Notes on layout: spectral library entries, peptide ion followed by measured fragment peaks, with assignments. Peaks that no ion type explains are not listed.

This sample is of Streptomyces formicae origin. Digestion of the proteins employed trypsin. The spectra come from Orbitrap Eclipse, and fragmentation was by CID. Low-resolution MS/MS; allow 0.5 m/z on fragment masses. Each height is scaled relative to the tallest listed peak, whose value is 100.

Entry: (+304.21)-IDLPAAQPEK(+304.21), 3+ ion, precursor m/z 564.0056
<peaks>
339.15 = 100 (y(3)(2+))
677.43 = 100 (y(3))
443.26 = 82 (b(6)(2+))
1013.53 = 44 (b(7))
407.74 = 29 (b(5)(2+))
507.32 = 26 (b(7)(2+))
646.41 = 25 (b(3))
678.36 = 21 (y(3) M+1)
451.33 = 19 (y(1))
814.51 = 15 (b(5))
1014.56 = 15 (b(7) M+1)
403.28 = 11 (y(4)(2+))
885.50 = 10 (b(6))
580.42 = 9 (y(2))
815.48 = 5 (b(5) M+1)
522.85 = 5 (y(7)(2+))
647.30 = 4 (b(3) M+1)
438.74 = 3 (y(5)(2+))
</peaks>
Confidence: very high, 99%

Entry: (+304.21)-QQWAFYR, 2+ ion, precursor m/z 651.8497
<peaks>
965.54 = 100 (b(5))
1128.55 = 66 (b(6))
818.46 = 58 (b(4))
870.43 = 44 (y(6))
433.25 = 40 (b(1))
561.34 = 38 (b(2))
747.46 = 34 (b(3))
642.82 = 27 (precursor-18(2+))
742.35 = 22 (y(5))
321.19 = 22 (y(2)-17)
468.23 = 21 (y(3)-17)
1129.61 = 19 (b(6) M+1)
556.32 = 15 (y(4))
</peaks>
Confidence: very high, 99%